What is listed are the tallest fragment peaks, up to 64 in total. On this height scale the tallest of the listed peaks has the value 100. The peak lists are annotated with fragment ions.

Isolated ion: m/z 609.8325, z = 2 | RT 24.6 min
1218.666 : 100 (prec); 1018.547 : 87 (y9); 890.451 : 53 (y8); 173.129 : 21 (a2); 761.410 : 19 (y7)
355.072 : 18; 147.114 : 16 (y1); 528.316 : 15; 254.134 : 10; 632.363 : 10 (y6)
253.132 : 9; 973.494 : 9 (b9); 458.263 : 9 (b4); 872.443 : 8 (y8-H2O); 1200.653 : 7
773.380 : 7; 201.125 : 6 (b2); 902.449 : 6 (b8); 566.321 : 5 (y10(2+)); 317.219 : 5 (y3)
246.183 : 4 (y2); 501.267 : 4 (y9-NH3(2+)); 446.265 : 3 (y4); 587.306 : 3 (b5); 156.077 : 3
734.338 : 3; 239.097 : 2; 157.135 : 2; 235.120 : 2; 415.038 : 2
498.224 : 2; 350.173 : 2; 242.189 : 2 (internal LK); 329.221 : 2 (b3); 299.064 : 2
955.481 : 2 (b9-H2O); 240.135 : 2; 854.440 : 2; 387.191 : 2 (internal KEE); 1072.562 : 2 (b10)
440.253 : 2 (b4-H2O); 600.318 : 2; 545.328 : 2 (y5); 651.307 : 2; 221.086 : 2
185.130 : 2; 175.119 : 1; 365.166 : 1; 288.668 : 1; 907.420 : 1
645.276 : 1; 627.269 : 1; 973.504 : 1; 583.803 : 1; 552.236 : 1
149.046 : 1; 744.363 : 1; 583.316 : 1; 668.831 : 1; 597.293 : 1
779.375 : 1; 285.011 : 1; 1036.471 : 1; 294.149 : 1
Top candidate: SLKEESVEAVK - confident
Share of listed intensity explained: 76%; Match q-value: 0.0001; Source protein: Nestin (NES, P48681); Residues: 809-819; Observed mass: 1217.650 Da; Order not shown by the fragments: none
Looks chimeric with: ALEQQVEEM[Oxidation]K (2+, m/z 610.80): b2 185.130, y2 294.149, y4 552.236, y5 651.307, y7 907.420, y8 1036.471

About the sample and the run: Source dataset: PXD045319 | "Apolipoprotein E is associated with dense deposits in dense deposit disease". Species sampled: Homo sapiens. Recorded for this sample: material: laser-microdissected glomeruli (FFPE kidney biopsy); clinical group: dense deposit disease. Digestion of the proteins employed trypsin.